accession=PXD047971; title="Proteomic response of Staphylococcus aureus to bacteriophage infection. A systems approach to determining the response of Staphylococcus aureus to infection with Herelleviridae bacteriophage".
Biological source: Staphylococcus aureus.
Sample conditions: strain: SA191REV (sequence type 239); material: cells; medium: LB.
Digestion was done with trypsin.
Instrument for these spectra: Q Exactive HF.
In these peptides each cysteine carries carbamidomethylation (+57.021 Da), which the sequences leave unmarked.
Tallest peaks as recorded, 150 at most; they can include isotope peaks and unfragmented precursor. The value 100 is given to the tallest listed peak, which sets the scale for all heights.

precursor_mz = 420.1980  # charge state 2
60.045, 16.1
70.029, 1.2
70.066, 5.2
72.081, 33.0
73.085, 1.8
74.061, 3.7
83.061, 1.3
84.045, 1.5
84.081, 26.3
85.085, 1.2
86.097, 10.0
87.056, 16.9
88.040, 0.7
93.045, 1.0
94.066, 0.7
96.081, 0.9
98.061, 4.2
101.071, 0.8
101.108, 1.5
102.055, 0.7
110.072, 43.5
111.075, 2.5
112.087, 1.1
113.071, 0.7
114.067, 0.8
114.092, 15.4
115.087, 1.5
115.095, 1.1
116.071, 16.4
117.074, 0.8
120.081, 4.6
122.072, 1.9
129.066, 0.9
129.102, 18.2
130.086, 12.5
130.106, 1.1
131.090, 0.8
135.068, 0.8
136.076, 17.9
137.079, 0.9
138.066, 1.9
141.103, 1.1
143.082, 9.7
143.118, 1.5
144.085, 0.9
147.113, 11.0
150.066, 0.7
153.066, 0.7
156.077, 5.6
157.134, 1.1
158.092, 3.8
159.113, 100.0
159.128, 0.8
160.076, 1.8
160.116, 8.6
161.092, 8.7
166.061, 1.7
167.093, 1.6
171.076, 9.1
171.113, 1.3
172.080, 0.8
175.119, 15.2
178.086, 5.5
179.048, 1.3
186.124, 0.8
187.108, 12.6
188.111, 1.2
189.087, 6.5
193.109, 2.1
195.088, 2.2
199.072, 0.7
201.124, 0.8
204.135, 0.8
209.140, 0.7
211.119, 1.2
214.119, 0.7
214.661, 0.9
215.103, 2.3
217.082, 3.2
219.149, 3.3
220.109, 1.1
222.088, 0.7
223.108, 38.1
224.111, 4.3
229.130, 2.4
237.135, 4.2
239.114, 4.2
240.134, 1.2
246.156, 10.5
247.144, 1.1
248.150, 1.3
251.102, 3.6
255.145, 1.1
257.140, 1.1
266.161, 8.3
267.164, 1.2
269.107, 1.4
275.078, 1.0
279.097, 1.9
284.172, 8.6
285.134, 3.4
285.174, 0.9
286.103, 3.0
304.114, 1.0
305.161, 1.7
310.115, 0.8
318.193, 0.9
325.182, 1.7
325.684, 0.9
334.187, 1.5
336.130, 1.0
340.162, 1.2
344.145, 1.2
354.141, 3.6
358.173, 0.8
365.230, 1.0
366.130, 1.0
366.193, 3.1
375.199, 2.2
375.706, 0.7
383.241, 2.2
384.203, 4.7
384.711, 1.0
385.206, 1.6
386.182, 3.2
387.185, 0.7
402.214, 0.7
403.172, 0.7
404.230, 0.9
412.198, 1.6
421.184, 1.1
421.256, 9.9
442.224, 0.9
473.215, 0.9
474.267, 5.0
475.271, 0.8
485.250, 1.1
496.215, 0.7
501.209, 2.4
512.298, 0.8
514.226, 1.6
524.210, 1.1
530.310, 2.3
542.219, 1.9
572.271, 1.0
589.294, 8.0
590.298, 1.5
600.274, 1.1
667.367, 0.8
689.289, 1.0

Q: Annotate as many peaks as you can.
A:
* 60.045 = a1+
* 72.081 = immonium V
* 73.085 = immonium V isotope
* 84.045 = immonium E-H2O
* 88.040 = immonium D
* 102.055 = immonium E
* 112.087 = immonium R-NH3
* 136.076 = immonium Y
* 137.079 = immonium Y isotope
* 158.092 = y1-NH3+
* 175.119 = y1+
* 223.108 = a2+
* 224.111 = a2+ isotope
* 229.130 = y2-NH3+
* 246.156 = y2+
* 251.102 = b2+
* 344.145 = int(DVE)
* 358.173 = y3-NH3+
* 366.130 = b3+
* 375.199 = y3+
* 474.267 = y4+
* 475.271 = y4+ isotope
* 572.271 = y5-NH3+
* 589.294 = y5+
* 590.298 = y5+ isotope

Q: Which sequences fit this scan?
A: SYDVEAR
Confidence: almost certain, 99%
Could also be: n/a

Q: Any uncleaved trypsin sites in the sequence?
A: No missed cleavages.

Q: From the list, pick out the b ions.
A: b2 and b3.

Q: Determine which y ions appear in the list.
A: y1, y2, y3, y4 and y5.